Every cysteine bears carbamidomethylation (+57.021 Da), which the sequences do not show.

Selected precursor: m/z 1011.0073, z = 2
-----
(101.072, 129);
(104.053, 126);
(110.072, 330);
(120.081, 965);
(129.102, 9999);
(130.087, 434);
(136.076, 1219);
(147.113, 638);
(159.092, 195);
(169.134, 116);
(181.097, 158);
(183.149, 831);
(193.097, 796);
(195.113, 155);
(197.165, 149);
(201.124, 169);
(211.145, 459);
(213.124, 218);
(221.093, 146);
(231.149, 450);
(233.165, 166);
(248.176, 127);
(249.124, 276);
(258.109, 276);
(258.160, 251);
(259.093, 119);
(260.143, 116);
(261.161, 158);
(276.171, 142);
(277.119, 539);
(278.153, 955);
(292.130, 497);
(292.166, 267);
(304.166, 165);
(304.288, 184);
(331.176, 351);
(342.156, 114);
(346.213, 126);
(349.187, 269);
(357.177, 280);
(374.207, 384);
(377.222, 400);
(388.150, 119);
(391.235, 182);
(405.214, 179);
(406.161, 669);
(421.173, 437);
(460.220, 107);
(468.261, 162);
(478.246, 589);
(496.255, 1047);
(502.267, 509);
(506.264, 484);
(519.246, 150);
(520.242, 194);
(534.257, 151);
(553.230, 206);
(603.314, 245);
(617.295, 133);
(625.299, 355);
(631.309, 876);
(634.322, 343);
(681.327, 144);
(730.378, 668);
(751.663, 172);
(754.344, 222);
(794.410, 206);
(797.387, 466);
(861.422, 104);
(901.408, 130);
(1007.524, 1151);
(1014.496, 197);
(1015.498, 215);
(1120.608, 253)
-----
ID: GYKFEEFLPIYQEVMK (firm)
Modifications: none; Monoisotopic mass: 2020.0016 Da; Precursor mass error: -0.8 ppm; Share of listed intensity explained: 78%; Bonds covered: 13 of 15; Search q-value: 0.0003; Order not shown by the fragments: G1-Y2, P9-I10
Explained peaks: 147.113 (y1) | 278.153 (y2) | 377.222 (y3) | 506.264 (y4) | 634.322 (y5) | 797.387 (y6) | 1007.524 (y8) | 1120.608 (y9) | 221.093 (b2) | 349.187 (b3) | 496.255 (b4) | 625.299 (b5) | 754.344 (b6) | 901.408 (b7) | 1014.496 (b8) | 129.102 (y1-H2O) | 130.087 (y1-NH3) | 260.143 (y2-H2O) | 617.295 (y5-NH3) | 331.176 (b3-H2O) | 478.246 (b4-H2O) | 193.097 (a2) | 468.261 (a4) | 357.177 (int. QEV) | 374.207 (int. PIY) | 388.150 (int. FEE-H2O) | 405.214 (int. KFE) | 406.161 (int. FEE) | 421.173 (int. YQE) | 502.267 (int. PIYQ) | 519.246 (int. EEFL) | 520.242 (int. YQEV) | 534.257 (int. KFEE) | 553.230 (int. FEEF) | 631.309 (int. PIYQE) | 730.378 (int. PIYQEV) | 101.072 (imm. Q) | 104.053 (imm. M) | 120.081 (imm. F) | 136.076 (imm. Y) | 1015.498 (b8 iso1)

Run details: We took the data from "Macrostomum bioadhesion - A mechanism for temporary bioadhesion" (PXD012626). Organism: Macrostomum lignano. Sample conditions: strain: DV1. Peptides were generated by digestion with trypsin. The mass spectrometer used was Q Exactive, with HCD as the fragmentation method.